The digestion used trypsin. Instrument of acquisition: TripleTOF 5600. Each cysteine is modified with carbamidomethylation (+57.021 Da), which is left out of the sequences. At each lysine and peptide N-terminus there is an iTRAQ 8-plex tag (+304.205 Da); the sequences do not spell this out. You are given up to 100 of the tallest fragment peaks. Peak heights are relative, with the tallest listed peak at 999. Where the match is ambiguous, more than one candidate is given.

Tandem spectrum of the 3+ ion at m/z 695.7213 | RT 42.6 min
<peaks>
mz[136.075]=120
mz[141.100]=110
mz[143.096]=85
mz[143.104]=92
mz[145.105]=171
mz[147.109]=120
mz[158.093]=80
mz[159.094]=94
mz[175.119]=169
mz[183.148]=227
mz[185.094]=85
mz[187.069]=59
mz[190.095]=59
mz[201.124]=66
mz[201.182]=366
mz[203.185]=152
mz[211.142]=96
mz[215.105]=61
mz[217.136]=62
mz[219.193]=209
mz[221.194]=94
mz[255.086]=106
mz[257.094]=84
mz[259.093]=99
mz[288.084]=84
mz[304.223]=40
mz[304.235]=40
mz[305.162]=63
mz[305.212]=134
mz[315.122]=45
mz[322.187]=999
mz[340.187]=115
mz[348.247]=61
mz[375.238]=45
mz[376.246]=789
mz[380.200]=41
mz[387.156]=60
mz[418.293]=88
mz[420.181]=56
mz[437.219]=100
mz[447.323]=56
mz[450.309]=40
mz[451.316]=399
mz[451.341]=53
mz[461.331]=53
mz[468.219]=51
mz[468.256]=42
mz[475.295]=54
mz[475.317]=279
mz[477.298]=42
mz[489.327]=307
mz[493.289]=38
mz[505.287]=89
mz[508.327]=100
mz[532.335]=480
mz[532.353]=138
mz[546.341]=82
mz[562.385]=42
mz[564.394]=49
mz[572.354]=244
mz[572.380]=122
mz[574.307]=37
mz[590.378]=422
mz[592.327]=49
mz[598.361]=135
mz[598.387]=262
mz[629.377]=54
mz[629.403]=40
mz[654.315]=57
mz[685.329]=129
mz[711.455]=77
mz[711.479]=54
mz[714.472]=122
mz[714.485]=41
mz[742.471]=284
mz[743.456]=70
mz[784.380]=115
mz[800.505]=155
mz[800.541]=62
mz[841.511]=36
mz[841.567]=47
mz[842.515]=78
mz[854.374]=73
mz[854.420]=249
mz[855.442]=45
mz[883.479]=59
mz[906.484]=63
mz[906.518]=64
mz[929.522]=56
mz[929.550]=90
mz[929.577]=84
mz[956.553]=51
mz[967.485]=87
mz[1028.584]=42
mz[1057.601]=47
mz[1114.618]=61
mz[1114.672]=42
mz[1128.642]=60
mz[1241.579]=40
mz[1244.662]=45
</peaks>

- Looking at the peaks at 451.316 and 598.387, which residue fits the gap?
  Peak-to-peak difference 147.071; matches phenylalanine (F), residue mass 147.068.

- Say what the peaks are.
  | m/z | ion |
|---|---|
| 451.32 | y1 +K |
| 598.39 | y2 +F |
| 711.48 | y3 +L |
| 842.52 | y4 +M |
| 1028.58 | y6 +GE |
| 376.25 | b1 +A |
| 489.33 | b2 +L |
| 590.38 | b3 +T |
| 800.51 | b5 +PL |
| 929.55 | b6 +E |
| 1057.60 | b7 +Q |
| 1114.62 | b8 +G |
| 572.38 | b3-18 |
| 348.25 | a1 |
| 461.33 | a2 |
| 562.39 | a3 |
| 340.19 | int(PLE) |
| 305.21 | whole tag |

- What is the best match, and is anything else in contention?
  ALTPLEQGEMLFK
ID confidence: 0.99